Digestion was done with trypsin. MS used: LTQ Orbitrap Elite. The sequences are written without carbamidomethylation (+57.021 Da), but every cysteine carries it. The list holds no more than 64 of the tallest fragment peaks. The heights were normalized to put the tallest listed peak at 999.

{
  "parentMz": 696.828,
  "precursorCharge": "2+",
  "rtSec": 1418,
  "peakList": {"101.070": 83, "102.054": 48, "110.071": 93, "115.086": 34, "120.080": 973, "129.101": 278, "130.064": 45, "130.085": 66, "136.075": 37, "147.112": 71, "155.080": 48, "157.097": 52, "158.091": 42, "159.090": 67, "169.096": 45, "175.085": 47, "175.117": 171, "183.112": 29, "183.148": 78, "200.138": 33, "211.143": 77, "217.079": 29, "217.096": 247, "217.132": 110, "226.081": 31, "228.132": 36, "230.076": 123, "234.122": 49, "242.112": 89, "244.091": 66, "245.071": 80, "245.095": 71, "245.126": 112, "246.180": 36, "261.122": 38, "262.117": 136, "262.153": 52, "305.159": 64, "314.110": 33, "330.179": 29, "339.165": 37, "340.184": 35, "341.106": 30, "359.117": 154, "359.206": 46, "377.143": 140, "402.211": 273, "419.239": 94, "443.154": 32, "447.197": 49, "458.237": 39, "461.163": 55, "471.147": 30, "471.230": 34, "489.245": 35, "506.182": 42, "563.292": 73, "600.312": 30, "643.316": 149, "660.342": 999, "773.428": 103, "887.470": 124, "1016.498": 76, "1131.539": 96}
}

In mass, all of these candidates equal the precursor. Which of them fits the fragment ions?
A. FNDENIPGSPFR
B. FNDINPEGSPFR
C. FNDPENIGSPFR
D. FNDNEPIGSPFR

A
The b and y ions that match come to 11 for A, 7 for B, 7 for C and 8 for D.

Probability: 99%
Annotation: imm(E) 102.054, imm(F) 120.080, PG internal 155.080, y1-NH3 158.091, y1 175.117, IP-CO internal 183.148, NI-CO internal 200.138, IP internal 211.143, PF-CO internal 217.132, EN-H2O internal 226.081, NI internal 228.132, ND internal 230.076, a2 234.122, PGS internal 242.112, EN internal 244.091, b2-NH3 245.095, PF internal 245.126, b2 262.117, y2-NH3 305.159, PGSP internal 339.165, NDE-H2O internal 341.106, NDE internal 359.117, b3 377.143, y3-NH3 402.211, y3 419.239, y4-NH3 489.245, b4 506.182, y5 563.292, y6-NH3 643.316, y6 660.342, y7 773.428, y8 887.470, y9 1016.498, y10 1131.539